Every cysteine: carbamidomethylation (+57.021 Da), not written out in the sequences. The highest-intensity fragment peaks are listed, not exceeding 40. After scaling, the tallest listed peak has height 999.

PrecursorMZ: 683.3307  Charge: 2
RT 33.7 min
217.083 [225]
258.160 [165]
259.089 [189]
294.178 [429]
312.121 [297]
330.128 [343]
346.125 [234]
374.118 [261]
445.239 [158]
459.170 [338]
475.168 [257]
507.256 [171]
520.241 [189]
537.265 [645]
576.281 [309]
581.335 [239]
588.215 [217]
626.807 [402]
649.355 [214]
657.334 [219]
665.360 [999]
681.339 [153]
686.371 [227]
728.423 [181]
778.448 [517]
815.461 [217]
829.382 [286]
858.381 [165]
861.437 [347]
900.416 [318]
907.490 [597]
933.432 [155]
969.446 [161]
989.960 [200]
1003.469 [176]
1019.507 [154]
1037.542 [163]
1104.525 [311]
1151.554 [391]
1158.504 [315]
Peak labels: {"int(TD)": 217.083, "int(EE)": 259.089, "y_2": 294.178, "b_3-H2O": 312.121, "b_3": 330.128, "int(TDE)": 346.125, "int(DEE)": 374.118, "y_7-H2O++": 445.239, "b_4": 459.170, "int(TDEE)": 475.168, "y_4-NH3": 520.241, "y_4": 537.265, "y_9++": 576.281, "b_5": 588.215, "y_10++": 626.807, "y_5": 665.360, "y_6": 778.448, "b_7": 829.382, "y_7": 907.490, "y_8-NH3": 1019.507, "y_9": 1151.554}
What it could be:
  [Acetyl]-ATDEEIKNEFK [99%]
Cleavages seen: 8 of 10; Observed mass: 1364.647 Da; Residues whose order the peaks leave open: N8-E9, F10-K11

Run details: The origin of the sample is Arabidopsis thaliana. Sample conditions: extract: IgG bead affinity purification, in-gel tryptic digest. The digestion used trypsin. The mass spectrometer was maXis.